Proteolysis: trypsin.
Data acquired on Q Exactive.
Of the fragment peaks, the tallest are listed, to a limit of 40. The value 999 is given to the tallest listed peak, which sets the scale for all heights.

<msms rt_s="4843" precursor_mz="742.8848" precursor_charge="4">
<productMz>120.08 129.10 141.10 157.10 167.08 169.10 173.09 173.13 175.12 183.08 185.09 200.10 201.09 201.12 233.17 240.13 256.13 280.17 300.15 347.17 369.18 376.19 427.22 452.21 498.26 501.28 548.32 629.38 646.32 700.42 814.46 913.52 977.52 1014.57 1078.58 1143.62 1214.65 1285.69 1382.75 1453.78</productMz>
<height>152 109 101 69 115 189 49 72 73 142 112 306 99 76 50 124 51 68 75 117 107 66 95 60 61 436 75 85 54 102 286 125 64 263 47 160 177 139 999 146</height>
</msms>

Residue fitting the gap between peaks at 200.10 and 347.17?
A residue mass of 147.07, that of phenylalanine (F), matches the observed gap of 147.07.

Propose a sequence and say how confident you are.
AQFLDALNDTPSLEAPAAETVNAKPSAAR
Certainty: almost certain, 99%

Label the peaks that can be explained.
imm(F): 120.08
int(AP-CO): 141.10
int(PS-CO): 157.10
int(PS-H2O): 167.08
int(AP): 169.10
int(EA-CO): 173.09
int(SL-CO): 173.13
y1: 175.12
b2-NH3: 183.08
int(PS): 185.09
b2: 200.10
int(EA): 201.09
int(SL): 201.12
int(APA): 240.13
int(PSA): 256.13
int(LDA): 300.15
b3: 347.17
int(EAPA): 369.18
int(FLD): 376.19
int(PSLE): 427.22
int(PSLEA): 498.26
y5: 501.28
y6: 629.38
b6: 646.32
y7: 700.42
y8: 814.46
y9: 913.52
y10: 1014.57
y11: 1143.62
y12: 1214.65
y13: 1285.69
y14: 1382.75
y15: 1453.78

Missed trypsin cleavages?
None.

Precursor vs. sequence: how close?
The error is +5.5 ppm, given a calculated m/z of 742.8807.

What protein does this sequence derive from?
Cytoplasmic filament protein A (HMPREF9195_01618, A0AA87TEN0, Treponema medium), residues 624 to 652.